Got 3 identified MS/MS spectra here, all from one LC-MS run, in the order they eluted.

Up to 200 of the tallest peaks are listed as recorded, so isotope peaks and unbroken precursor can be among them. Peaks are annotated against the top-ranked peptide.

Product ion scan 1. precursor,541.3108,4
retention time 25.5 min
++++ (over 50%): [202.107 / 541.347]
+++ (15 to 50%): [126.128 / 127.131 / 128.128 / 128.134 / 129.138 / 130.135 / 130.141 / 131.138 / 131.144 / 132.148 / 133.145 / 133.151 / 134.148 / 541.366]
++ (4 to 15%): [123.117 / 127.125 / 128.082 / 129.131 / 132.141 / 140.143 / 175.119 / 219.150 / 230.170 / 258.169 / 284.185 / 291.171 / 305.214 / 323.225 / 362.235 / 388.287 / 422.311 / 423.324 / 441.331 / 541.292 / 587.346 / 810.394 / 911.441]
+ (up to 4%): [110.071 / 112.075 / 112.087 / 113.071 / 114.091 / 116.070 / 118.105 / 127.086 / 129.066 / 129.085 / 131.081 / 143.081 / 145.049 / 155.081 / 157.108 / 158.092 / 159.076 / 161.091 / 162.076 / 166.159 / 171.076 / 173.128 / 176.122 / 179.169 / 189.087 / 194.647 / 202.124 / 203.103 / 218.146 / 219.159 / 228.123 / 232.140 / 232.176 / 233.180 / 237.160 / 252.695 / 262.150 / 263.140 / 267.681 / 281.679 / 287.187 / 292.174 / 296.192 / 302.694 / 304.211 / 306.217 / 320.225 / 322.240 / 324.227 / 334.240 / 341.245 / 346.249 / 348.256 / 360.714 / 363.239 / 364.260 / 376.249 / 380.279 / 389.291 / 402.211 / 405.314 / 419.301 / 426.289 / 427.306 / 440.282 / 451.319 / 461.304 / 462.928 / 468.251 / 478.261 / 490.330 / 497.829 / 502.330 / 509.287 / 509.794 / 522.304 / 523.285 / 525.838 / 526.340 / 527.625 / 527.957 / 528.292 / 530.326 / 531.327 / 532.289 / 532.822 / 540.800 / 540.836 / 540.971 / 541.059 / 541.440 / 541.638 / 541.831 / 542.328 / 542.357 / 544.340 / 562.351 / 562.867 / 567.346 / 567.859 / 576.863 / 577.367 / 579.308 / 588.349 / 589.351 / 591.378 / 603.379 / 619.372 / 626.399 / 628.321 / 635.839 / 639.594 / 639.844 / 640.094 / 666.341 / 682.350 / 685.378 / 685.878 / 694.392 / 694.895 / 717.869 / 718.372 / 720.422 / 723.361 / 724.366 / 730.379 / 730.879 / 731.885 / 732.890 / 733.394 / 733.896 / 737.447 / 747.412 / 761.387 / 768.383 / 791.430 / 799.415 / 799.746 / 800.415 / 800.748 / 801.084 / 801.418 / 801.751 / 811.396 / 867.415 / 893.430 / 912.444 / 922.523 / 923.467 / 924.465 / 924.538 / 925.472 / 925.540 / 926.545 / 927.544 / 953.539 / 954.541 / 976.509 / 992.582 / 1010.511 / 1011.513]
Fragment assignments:
175.119 → y1+ +R
478.261 → y4+ +TTT
579.308 → y5+ +T
666.341 → y6+ +S
723.361 → y7+ +G
810.394 → y8+ +S
911.441 → y9+ +T
1010.511 → y10+ +V
159.076 → b2+ +TG
591.378 → b3+ +K[+304.2071]
296.192 → b3++
720.422 → b4+ +E
360.714 → b4++
576.863 → b5++ +K[+304.2071]
626.399 → b6++ +V
157.108 → y1-H2O+
158.092 → y1-NH3+
893.430 → y9-H2O+
287.187 → b3-H2O++
567.859 → b5-H2O++
112.087 → imm. R-NH3
305.214 → intact tag
126.128 → reporter
127.125 → reporter
127.131 → reporter
128.128 → reporter
128.134 → reporter
129.131 → reporter
129.138 → reporter
130.135 → reporter
130.141 → reporter
131.138 → reporter
131.144 → reporter
132.141 → reporter
132.148 → reporter
133.145 → reporter
133.151 → reporter
134.148 → reporter
176.122 → y1+ isotope
306.217 → intact tag isotope
577.367 → b5++ isotope
724.366 → y7+ isotope
811.396 → y8+ isotope
912.444 → y9+ isotope
1011.513 → y10+ isotope
Peptide matches:
#1 TGK[+304.2071]EK[+304.2071]VTSGSTTTTR | 90%
Mods: a TMTpro tag on K3 and a TMTpro tag on K5
Source protein: Fibrinogen alpha chain (FGA, P02671)
Position in protein: 444-458

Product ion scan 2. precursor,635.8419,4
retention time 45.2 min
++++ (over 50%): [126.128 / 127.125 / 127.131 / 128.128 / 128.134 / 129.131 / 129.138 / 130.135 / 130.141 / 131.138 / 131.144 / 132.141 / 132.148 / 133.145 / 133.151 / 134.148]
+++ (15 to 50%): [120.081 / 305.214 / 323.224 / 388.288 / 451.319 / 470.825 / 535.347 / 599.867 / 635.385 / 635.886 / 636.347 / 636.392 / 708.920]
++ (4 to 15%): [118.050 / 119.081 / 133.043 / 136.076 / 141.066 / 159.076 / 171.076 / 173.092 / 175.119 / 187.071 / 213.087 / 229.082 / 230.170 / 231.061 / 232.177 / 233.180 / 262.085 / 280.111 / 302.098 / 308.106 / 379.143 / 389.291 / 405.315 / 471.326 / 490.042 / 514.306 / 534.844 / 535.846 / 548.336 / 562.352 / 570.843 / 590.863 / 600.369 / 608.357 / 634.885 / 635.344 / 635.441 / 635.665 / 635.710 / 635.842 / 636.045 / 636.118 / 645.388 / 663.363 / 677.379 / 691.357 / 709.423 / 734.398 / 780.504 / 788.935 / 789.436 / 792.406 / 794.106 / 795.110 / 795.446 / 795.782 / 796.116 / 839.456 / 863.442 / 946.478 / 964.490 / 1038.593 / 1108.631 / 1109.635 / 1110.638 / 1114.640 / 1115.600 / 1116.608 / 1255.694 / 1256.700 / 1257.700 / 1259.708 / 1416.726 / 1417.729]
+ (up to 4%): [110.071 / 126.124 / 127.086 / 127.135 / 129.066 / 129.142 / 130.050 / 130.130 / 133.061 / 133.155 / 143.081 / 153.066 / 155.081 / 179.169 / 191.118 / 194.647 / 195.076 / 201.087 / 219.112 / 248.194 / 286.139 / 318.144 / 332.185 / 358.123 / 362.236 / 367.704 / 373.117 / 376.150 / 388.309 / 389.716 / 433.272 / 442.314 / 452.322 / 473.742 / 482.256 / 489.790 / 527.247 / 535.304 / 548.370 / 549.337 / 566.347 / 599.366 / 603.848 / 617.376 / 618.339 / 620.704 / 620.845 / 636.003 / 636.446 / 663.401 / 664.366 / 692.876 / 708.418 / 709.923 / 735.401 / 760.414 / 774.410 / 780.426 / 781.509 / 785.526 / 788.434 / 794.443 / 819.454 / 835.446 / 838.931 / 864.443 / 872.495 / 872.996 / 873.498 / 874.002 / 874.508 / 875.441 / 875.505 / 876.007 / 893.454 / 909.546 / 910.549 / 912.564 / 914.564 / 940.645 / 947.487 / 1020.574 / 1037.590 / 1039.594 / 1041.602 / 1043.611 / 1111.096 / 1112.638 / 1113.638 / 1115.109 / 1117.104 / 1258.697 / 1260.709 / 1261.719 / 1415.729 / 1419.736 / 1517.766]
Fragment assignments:
451.319 → y1+ +K[+304.2071]
442.314 → y2++ +K[+304.2071]
940.645 → y3+ +G
470.825 → y3++
535.347 → y4++ +E
599.867 → y5++ +E
708.920 → y7++ +FA
788.935 → y8++ +C[+57.0215]
839.456 → y9++ +T
187.071 → b2+ +AD
302.098 → b3+ +D
734.398 → b4+ +K[+304.2071]
367.704 → b4++
863.442 → b5+ +E
964.490 → b6+ +T
590.863 → y5-H2O++
780.426 → y8-NH3++
946.478 → b6-H2O+
473.742 → b6-H2O++
159.076 → a2+
835.446 → a5+
635.842 → precursor++++
379.143 → int. C[+57.0215]FA
645.388 → int. K[+304.2071]ET-H2O
663.363 → int. DDK[+304.2071]
663.401 → int. K[+304.2071]ET
677.379 → int. DK[+304.2071]E
792.406 → int. DDK[+304.2071]E
120.081 → imm. F
133.043 → imm. C(cam)
305.214 → intact tag
126.124 → reporter
126.128 → reporter
127.125 → reporter
127.131 → reporter
127.135 → reporter
128.128 → reporter
128.134 → reporter
129.131 → reporter
129.138 → reporter
129.142 → reporter
130.130 → reporter
130.135 → reporter
130.141 → reporter
131.138 → reporter
131.144 → reporter
132.141 → reporter
132.148 → reporter
133.145 → reporter
133.151 → reporter
133.155 → reporter
134.148 → reporter
452.322 → y1+ isotope
471.326 → y3++ isotope
535.846 → y4++ isotope
600.369 → y5++ isotope
664.366 → int. DDK[+304.2071] isotope
709.423 → y7++ isotope
709.923 → y7++ 2nd isotope
735.401 → b4+ isotope
789.436 → y8++ isotope
864.443 → b5+ isotope
947.487 → b6-H2O+ isotope
Peptide matches:
#1 ADDK[+304.2071]ETC[+57.0215]FAEEGK[+304.2071]K[+304.2071] | 99%
Mods: a TMTpro tag on K4, carbamidomethylation on C7, a TMTpro tag on K13 and a TMTpro tag on K14
Source protein: Albumin (ALB, P02768)
Position in protein: 585-598

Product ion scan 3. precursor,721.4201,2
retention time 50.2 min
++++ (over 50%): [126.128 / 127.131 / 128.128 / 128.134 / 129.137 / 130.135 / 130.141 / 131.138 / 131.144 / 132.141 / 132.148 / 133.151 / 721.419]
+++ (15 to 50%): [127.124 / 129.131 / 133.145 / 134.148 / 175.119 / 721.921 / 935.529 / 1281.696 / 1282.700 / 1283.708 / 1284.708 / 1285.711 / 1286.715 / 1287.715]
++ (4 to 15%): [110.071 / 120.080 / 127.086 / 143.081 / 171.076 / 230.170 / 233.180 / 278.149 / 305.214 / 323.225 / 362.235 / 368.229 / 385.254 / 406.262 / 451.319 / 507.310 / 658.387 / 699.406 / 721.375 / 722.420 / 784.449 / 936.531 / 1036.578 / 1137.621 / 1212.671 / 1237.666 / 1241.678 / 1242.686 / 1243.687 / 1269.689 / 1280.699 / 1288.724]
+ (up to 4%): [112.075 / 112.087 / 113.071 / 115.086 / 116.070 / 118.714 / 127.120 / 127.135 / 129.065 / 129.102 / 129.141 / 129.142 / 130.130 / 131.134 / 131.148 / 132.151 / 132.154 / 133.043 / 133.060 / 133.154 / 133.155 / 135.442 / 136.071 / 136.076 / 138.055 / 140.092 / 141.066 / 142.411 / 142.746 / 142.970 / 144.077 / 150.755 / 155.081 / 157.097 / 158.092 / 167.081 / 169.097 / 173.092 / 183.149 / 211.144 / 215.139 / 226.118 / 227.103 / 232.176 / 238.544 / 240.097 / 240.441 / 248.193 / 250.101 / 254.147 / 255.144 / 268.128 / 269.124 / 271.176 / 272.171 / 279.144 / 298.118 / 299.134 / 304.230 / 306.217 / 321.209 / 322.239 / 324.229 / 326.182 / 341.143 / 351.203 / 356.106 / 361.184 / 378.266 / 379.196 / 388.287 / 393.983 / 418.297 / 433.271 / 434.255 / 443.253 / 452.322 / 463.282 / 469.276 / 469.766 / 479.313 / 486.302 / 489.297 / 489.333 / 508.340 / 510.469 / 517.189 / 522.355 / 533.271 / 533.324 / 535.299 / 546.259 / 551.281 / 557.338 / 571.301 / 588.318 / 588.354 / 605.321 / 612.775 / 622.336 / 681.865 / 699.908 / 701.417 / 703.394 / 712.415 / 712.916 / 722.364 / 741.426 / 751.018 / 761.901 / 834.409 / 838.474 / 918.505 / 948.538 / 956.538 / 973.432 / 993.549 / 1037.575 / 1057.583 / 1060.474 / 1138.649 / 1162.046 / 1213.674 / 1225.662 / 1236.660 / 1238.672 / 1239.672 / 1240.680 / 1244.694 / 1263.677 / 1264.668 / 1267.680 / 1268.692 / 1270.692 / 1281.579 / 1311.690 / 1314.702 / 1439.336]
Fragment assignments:
175.119 → y1+ +R
385.254 → y3+ +PI
486.302 → y4+ +T
557.338 → y5+ +A
658.387 → y6+ +T
741.426 → y7+ +T[-18.0106]
838.474 → y8+ +P
935.529 → y9+ +P
1036.578 → y10+ +T
406.262 → b1+ +[+304.2071]-T
507.310 → b2+ +T
701.417 → b4+ +PP
784.449 → b5+ +T[-18.0106]
956.538 → b7+ +TA
1057.583 → b8+ +T
158.092 → y1-NH3+
271.176 → y2-NH3+
368.229 → y3-NH3+
469.276 → y4-NH3+
918.505 → y9-NH3+
489.297 → b2-H2O+
378.266 → a1+
479.313 → a2+
712.415 → precursor-H2O++
721.419 → precursor++
278.149 → int. PPT[-18.0106]
379.196 → int. TPPT[-18.0106]
551.281 → int. PPT[-18.0106]TAT
112.087 → imm. R-NH3
305.214 → intact tag
126.128 → reporter
127.120 → reporter
127.124 → reporter
127.131 → reporter
127.135 → reporter
128.128 → reporter
128.134 → reporter
129.131 → reporter
129.137 → reporter
129.141 → reporter
129.142 → reporter
130.130 → reporter
130.135 → reporter
130.141 → reporter
131.134 → reporter
131.138 → reporter
131.144 → reporter
131.148 → reporter
132.141 → reporter
132.148 → reporter
132.151 → reporter
132.154 → reporter
133.145 → reporter
133.151 → reporter
133.154 → reporter
133.155 → reporter
134.148 → reporter
306.217 → intact tag isotope
712.916 → precursor-H2O++ isotope
721.921 → precursor++ isotope
722.420 → precursor++ 2nd isotope
936.531 → y9+ isotope
1037.575 → y10+ isotope
Peptide matches:
#1 [+304.2071]-TTPPT[-18.0106]TATPIR | 85%
Mods: a TMTpro tag on the N-terminus and dehydration on T5
Source protein: Fibronectin (FN1, P02751)
Position in protein: 2151-2161

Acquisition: The sample was taken from Homo sapiens. Enzyme: trypsin. Instrument: Orbitrap Exploris 480 (fragmentation by HCD).